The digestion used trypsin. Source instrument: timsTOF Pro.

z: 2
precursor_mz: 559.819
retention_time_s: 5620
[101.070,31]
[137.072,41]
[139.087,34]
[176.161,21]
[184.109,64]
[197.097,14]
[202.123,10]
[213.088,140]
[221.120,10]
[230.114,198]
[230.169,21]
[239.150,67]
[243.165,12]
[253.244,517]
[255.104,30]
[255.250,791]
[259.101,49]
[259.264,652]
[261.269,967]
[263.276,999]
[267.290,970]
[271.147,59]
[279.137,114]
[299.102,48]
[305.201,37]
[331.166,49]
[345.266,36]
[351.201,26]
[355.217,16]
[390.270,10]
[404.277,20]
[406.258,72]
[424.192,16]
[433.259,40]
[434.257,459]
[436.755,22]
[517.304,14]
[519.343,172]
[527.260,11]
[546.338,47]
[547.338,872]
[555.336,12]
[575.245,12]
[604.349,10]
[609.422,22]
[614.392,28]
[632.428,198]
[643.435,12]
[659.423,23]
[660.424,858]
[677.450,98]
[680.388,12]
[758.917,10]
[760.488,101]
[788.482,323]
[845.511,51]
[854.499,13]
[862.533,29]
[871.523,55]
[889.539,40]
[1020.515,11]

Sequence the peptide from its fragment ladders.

For the precursor at m/z 559.819 in charge state 2+, the neutral mass is 1117.623 Da.

b series, N-terminal end first, starting from the mass of a proton (1.007):
b1 434.257: +433.250 = E with the terminal +304.21
b2 547.338: +113.081 = L/I
b3 660.424: +113.086 = L/I
b4 788.482: +128.058 = Q
b5 889.539: +101.057 = T
Mass difference, last b ion to MH+ minus H2O: 211.08 = a gap consistent with N + P

So far the sequence reads [+304.2071]-ELLQT[211.08], with masses in place of the unread parts. Each L may be isoleucine.

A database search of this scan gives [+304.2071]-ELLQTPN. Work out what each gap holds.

211.08: PN, 211.096 by calculation
Whole peptide: calculated 1117.630 Da, measured 1117.623.

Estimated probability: 95%
Explained peaks: 101.07 imm Q | 213.09 y2-NH3 | 230.11 y2 | 331.17 y3 | 406.26 a1 | 434.26 b1 | 519.34 a2 | 547.34 b2 | 632.43 a3 | 660.42 b3 | 760.49 a4 | 788.48 b4 | 871.52 b5-H2O | 889.54 b5